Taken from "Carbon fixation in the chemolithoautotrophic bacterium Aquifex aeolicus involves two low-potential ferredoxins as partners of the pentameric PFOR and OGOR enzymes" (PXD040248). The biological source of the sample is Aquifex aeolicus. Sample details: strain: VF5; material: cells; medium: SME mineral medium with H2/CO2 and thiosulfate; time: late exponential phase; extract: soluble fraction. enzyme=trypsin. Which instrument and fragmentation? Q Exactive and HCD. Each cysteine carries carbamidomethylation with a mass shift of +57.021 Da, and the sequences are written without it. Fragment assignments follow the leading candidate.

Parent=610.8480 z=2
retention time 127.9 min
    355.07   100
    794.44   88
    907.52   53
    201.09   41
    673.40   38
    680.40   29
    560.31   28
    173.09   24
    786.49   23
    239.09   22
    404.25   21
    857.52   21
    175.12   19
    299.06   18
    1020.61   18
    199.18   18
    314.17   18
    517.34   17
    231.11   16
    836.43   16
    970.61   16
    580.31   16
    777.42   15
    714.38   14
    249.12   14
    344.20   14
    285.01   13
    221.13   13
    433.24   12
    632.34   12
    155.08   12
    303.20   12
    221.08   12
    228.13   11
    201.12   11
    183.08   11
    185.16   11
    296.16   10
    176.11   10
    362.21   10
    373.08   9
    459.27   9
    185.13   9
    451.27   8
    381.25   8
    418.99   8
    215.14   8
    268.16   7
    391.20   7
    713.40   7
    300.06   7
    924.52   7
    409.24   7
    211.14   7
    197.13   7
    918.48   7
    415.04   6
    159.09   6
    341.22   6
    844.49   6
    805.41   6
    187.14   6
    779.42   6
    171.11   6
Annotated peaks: [(303.20, "y3"), (404.25, "y4"), (517.34, "y5"), (680.40, "y6"), (794.44, "y7"), (907.52, "y8"), (1020.61, "y9"), (201.09, "b2"), (314.17, "b3"), (183.08, "b2-H2O"), (296.16, "b3-H2O"), (409.24, "b4-H2O"), (173.09, "a2"), (341.22, "int. LLN"), (391.20, "int. LNY")]
Suggested sequence: EALLNYLTGVK (almost certain)
Molecular formula: C56H93N13O17; Calculated monoisotopic mass: 1219.6812 Da; Error: +0.2 ppm; Share of listed intensity explained: 35%; Protein: Histidine--tRNA ligase (hisS, O66522); Residues: 177-187; Species: Aquifex aeolicus; Residues whose order the peaks leave open: E1-A2, G9-K11
Likely also present: FTLAILTVQGR (2+, m/z 609.86): y1 175.12, b2 249.12, b3 362.21, b4 433.24, y4 459.27, y5 560.31, y6 673.40, y7 786.49, y8 857.52